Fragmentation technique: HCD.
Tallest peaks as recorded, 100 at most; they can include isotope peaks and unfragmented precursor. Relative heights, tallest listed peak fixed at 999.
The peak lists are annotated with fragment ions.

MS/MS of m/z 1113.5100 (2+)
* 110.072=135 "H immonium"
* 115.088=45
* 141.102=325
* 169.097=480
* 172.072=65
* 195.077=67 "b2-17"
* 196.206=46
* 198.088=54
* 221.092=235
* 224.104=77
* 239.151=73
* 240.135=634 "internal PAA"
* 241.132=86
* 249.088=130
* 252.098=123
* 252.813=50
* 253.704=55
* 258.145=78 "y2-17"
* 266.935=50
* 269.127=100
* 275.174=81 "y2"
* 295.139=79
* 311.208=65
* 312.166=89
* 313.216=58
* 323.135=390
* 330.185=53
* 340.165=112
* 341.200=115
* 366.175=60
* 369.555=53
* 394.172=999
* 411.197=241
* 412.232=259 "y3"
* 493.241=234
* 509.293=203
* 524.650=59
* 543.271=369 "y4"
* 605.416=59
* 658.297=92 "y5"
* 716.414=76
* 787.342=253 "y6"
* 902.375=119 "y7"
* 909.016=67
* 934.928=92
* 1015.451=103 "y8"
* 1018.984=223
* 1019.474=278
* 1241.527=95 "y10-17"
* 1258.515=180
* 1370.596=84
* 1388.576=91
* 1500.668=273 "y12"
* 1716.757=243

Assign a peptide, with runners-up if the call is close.
NPAAVC(cam)LLENELDEDMHQK - 99%

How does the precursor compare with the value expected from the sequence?
The calculated m/z equals 1113.5119; accordingly, the error equals -1.7 ppm.

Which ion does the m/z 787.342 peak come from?
The peak at m/z 787.342 belongs to y6, i.e. the last 6 residues (EDMHQK), charge 1+.